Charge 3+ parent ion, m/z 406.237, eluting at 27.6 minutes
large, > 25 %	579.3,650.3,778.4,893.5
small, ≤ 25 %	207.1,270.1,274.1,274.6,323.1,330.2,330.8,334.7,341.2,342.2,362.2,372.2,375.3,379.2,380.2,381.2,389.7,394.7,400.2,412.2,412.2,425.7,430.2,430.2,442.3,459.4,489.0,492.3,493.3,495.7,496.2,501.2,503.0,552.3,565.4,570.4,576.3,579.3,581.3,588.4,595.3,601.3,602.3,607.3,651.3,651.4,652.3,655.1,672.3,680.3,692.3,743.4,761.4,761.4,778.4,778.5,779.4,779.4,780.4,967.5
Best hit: LIPDKASLGFR (near certain)
PTMs: none
Elemental formula: C56H93N15O15
Calculated mass: 1215.6976 Da
Intensity explained: 44%
Backbone bonds with an ion: 8 of 10
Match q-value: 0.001
Source protein: Photosystem I P700 chlorophyll a apoprotein A1 (psaA, P19430)
Residues: 562-572
Precursor neutral mass: 1215.689 Da
Order taken from the database: G9-R11
Identified fragments:
362.2  y3-17
379.2  y3
389.7  y7^2
492.3  y4
495.7  y9^2
552.3  y10^2
579.3  y5
650.3  y6
651.3  y6 13C
778.4  y7
893.5  y8

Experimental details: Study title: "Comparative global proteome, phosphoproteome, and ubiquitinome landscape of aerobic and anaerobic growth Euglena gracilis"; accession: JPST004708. Biological source: Euglena gracilis. Experimental condition: strain: NIES-48; material: cells; treatment: aerobic; medium: nitrogen-free modified Cramer-Myers medium pH 3.5; extract: K-epsilon-GG ubiquitin remnant peptide enrichment; method: timsTOF HT, 60 min gradient, DDA. Proteolysis was carried out with trypsin. Fragment masses are of low resolution, good to about 0.5 m/z.